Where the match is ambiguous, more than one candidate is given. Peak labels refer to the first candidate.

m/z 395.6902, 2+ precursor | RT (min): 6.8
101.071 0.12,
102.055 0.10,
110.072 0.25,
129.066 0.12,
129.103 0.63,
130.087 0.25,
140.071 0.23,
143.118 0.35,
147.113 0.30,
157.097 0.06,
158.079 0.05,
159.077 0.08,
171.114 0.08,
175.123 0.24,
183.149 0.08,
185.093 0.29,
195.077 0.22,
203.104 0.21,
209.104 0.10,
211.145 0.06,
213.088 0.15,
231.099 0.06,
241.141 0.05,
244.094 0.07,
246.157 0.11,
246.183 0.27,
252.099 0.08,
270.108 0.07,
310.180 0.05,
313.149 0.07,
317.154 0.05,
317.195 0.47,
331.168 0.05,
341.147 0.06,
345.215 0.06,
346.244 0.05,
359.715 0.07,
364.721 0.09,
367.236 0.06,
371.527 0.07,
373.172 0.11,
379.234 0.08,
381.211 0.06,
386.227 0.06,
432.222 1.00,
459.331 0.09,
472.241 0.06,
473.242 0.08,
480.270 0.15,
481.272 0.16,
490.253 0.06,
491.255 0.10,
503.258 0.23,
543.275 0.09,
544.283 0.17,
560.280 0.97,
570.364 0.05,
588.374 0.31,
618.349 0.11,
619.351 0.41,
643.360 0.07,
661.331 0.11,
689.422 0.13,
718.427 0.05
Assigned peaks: 102.055: a1 | 203.104: a2 | 213.088: b2-18 | 231.099: b2 | 244.094: internal GAD | 246.157: y2 | 270.108: b3-18 | 317.195: y3 | 331.168: y7^2 | 341.147: b4-18 | 432.222: y4 | 503.258: y5 | 560.280: y6 | 661.331: y7
Rank 1: ETGADAAR, confident, 99%
Modifications: none
Calculated mass: 789.3617 Da
Mass error: +5.2 ppm
Matched intensity: 35%
Bond coverage: 6 of 7
Protein match: Arginine--tRNA ligase (argS, Q72CN5)
Location: 391-398
Protein's organism: Nitratidesulfovibrio vulgaris
Precursor neutral mass: 789.366 Da
Order not fixed by the main ion series: A7-R8

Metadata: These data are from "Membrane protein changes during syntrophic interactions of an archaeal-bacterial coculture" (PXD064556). The study's record names Nitratidesulfovibrio vulgaris str. Hildenborough and Methanococcus maripaludis S2. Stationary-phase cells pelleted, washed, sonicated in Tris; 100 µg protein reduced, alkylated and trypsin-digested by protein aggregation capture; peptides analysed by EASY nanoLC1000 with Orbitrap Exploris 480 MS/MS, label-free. The sample: material: whole cells; medium: CCMA medium, anaerobic, 37 °C; time: stationary phase. The digesting enzyme was trypsin. Run on Orbitrap Exploris 480, fragmented with HCD.